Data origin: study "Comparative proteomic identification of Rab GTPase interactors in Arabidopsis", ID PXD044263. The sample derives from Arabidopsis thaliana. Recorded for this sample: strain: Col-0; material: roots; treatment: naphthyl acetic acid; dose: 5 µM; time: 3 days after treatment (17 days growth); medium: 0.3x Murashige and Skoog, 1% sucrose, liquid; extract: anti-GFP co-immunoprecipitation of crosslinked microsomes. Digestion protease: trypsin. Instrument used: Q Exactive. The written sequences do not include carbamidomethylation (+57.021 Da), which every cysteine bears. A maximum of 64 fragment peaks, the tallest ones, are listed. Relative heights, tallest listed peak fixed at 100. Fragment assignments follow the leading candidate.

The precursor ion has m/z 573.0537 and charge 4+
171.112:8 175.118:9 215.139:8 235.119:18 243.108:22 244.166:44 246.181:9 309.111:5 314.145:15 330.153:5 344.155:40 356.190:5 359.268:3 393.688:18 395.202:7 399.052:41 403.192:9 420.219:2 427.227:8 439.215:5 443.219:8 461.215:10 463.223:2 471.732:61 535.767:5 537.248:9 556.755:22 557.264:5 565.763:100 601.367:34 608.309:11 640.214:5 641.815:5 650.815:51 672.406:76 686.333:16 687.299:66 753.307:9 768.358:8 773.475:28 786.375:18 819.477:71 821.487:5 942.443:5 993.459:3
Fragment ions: 171.112 (int GL), 235.119 (b2), 243.108 (int NQ), 244.166 (y4++), 246.181 (y2), 314.145 (int ANQ), 344.155 (b5++), 356.190 (int NQL), 359.268 (y3), 393.688 (b6++), 403.192 (b3-H2O), 427.227 (int ANQL), 443.219 (b7++), 461.215 (int FANQ), 471.732 (b8++), 537.248 (b9++), 556.755 (b10-H2O++), 565.763 (b10++), 601.367 (y5), 641.815 (b12-H2O++), 650.815 (b12++), 672.406 (y6), 686.333 (b13++), 687.299 (b5), 768.358 (b6-H2O), 786.375 (b6), 819.477 (y7)
Ranked matches:
1. HPWEHVVGMGLGAVFANQLVK, probability 0.99
Chemical formula: C106H161N29O26S
Precursor mass error: -1.4 ppm
Explained intensity: 82%
Backbone bonds with an ion: 15 of 20
Measured neutral mass: 2288.186 Da
Residues whose order the peaks leave open: H1-P2, W3-H5, L11-G12, V20-K21